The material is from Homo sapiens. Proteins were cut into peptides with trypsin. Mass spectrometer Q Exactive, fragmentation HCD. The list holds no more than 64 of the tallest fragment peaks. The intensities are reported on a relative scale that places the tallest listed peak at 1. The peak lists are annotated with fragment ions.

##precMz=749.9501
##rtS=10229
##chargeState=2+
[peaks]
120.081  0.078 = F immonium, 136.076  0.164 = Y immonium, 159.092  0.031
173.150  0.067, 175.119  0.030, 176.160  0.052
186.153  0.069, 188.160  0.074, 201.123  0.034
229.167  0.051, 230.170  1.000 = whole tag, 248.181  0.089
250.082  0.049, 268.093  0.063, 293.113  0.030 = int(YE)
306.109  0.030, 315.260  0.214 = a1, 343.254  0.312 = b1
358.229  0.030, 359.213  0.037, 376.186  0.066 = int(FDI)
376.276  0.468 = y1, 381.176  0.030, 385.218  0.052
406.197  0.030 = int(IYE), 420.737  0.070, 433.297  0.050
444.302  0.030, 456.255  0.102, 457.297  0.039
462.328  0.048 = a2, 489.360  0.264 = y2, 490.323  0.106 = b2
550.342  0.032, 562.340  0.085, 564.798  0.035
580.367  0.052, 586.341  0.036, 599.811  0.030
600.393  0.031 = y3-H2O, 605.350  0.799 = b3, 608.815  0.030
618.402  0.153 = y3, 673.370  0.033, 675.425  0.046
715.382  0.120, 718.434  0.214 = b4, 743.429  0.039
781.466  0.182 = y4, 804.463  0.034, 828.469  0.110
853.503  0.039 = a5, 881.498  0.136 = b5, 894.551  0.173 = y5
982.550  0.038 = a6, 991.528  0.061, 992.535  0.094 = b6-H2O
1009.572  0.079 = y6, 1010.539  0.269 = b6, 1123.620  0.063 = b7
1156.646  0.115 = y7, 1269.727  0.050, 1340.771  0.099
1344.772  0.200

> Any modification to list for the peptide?
Yes: a TMT 6/10/11-plex tag on the N-terminus and a TMT 6/10/11-plex tag on K8.

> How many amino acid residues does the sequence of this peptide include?
The peptide is 8 residues long.

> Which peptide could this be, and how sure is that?
1) [+229.1629]-LFDIYEIK[+229.1629]	secure

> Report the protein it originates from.
Annexin A11 (ANXA11, P50995), residues 275 to 282.

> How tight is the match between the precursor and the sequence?
Error in ppm: +0.5 (calculated m/z 749.9497).

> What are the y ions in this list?
y1, y2, y3, y4, y5, y6 and y7.

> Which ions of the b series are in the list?
b1, b2, b3, b4, b5, b6 and b7.